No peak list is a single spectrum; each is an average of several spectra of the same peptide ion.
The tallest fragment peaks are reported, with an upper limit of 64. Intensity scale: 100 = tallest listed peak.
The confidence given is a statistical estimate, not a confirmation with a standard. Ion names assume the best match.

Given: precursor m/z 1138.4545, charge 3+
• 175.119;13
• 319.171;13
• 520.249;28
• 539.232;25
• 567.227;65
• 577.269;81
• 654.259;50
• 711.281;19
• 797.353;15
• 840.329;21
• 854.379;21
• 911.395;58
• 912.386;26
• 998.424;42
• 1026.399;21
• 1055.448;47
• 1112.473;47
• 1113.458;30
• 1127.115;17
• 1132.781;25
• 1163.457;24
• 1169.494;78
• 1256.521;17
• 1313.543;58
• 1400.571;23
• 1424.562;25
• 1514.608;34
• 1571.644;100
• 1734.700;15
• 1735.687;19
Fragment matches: y(21)+ = 1571.644 | y(7)+ = 577.269 | y(15)+ = 1169.494 | b(8)+ = 567.227 | y(11)+ = 911.395 | y(17)+ = 1313.543 | b(9)+ = 654.259 | y(14)+ = 1112.473 | y(13)+ = 1055.448 | y(12)+ = 998.424 | y(20)+ = 1514.608 | y(14)+ iso1 = 1113.458 | y(6)+ = 520.249 | y(11)+ iso1 = 912.386 | a(8)+ = 539.232 | prec-NH3+++ = 1132.781 | b(16)+ = 1163.457 | y(18)+ = 1400.571 | b(23)++ = 840.329 | b(15)+ = 1026.399 | y(10)+ = 854.379 | y(22)+ iso1 = 1735.687 | b(10)+ = 711.281 | y(16)+ = 1256.521 | y(22)+ = 1734.700 | y(9)+ = 797.353 | y(1)+ = 175.119 | y(3)+ = 319.171
Matches:
1. GGGSGGGHSGGSGGGHSGGSGGNYGGGSGSGGGSGGGYGGGSGSR - 0.99
Formula: C128H189N53O59; Backbone bonds with an ion: 22 of 44; Protein match: Keratin, type I cytoskeletal 9 (KRT9, P35527); Protein positions: 535-579; Order taken from the database: G1-H8, G11-G15, S17-N23, G37-Y38, G40-S42, G43-S44

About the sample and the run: The sample analysed here came from Homo sapiens. Spectra were acquired by HCD fragmentation.